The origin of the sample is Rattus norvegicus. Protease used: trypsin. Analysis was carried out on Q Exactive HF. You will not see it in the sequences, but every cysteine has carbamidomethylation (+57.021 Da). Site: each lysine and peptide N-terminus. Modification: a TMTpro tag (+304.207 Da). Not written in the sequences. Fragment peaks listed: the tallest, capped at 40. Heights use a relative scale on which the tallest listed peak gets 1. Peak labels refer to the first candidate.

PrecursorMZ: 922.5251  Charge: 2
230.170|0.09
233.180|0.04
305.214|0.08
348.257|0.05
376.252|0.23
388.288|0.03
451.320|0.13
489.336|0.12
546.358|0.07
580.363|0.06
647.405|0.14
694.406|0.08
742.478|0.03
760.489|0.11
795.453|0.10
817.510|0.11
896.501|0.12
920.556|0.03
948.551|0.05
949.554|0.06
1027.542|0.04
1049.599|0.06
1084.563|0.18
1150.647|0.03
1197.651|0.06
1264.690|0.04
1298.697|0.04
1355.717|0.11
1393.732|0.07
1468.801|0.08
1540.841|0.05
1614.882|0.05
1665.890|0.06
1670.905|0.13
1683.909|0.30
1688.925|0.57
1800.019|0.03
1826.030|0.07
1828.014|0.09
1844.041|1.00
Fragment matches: 451.320: y1 +K, 580.363: y2 +E, 694.406: y3 +N, 795.453: y4 +T, 896.501: y5 +T, 1027.542: y6 +M, 1084.563: y7 +G, 1197.651: y8 +L, 1298.697: y9 +T, 1355.717: y10 +G, 1468.801: y11 +L, 376.252: b1 +A, 489.336: b2 +L, 546.358: b3 +G, 647.405: b4 +T, 760.489: b5 +L, 817.510: b6 +G, 948.551: b7 +M, 1049.599: b8 +T, 1150.647: b9 +T, 1264.690: b10 +N, 1393.732: b11 +E, 742.478: b5-H2O, 348.257: a1, 920.556: a7, 1844.041: precursor, 305.214: whole tag
Possible sequences:
1. ALGTLGMTTNEK, probability 99%
Mods: only the fixed ones
Formula: C67[13C]14H140N16[15N]4O25S
Calculated monoisotopic mass: 1843.0370 Da
Precursor error: -0.7 ppm
Intensity explained: 68%
Backbone bonds with an ion: 11 of 11
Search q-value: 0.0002
Protein: E3 ubiquitin-protein ligase UBR4 (Ubr4, Q2TL32)
Position in protein: 4814-4825
Precursor neutral mass: 1843.036 Da
Order not fixed by the main ion series: none